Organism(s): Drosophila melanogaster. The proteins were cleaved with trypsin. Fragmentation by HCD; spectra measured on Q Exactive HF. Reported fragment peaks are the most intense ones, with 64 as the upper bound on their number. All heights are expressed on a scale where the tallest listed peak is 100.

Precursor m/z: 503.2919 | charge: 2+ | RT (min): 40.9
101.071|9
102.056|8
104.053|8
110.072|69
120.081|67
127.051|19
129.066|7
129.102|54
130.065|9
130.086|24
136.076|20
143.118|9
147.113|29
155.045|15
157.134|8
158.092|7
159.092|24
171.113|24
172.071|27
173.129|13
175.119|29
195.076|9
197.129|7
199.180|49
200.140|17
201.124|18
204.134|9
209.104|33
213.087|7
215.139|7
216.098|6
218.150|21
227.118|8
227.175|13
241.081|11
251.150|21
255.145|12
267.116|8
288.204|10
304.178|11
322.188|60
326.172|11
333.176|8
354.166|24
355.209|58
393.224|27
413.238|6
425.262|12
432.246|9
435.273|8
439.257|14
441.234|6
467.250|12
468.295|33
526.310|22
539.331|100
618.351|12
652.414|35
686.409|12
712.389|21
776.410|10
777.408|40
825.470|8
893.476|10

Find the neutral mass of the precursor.
The expression (m/z − 1.00728) × 2 evaluates to 1004.569 Da.

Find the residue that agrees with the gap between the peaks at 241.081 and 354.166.
It works out to 113.085, which fits leucine or isoleucine (L/I) (residue mass 113.084).

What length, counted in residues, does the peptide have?
Length: 9 residues.

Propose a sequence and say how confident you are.
* [Gln->pyro-Glu]-QELIALHAK - 0.99

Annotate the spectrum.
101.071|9 imm. Q
102.056|8 imm. E
104.053|8 unassigned
110.072|69 imm. H
120.081|67 unassigned
127.051|19 unassigned
129.066|7 unassigned
129.102|54 y_1-H2O
130.065|9 unassigned
130.086|24 y_1-NH3
136.076|20 unassigned
143.118|9 unassigned
147.113|29 y_1
155.045|15 unassigned
157.134|8 unassigned
158.092|7 unassigned
159.092|24 unassigned
171.113|24 unassigned
172.071|27 unassigned
173.129|13 unassigned
175.119|29 unassigned
195.076|9 unassigned
197.129|7 unassigned
199.180|49 unassigned
200.140|17 y_2-H2O
201.124|18 y_2-NH3
204.134|9 unassigned
209.104|33 unassigned
213.087|7 a_2
215.139|7 unassigned
216.098|6 unassigned
218.150|21 y_2
227.118|8 unassigned
227.175|13 unassigned
241.081|11 b_2
251.150|21 unassigned
255.145|12 unassigned
267.116|8 unassigned
288.204|10 unassigned
304.178|11 unassigned
322.188|60 ALH internal
326.172|11 a_3
333.176|8 unassigned
354.166|24 b_3
355.209|58 y_3
393.224|27 ALHA internal
413.238|6 unassigned
425.262|12 unassigned
432.246|9 unassigned
435.273|8 IALH internal
439.257|14 y_8-NH3²⁺
441.234|6 unassigned
467.250|12 b_4
468.295|33 y_4
526.310|22 unassigned
539.331|100 y_5
618.351|12 unassigned
652.414|35 y_6
686.409|12 unassigned
712.389|21 unassigned
776.410|10 unassigned
777.408|40 unassigned
825.470|8 unassigned
893.476|10 unassigned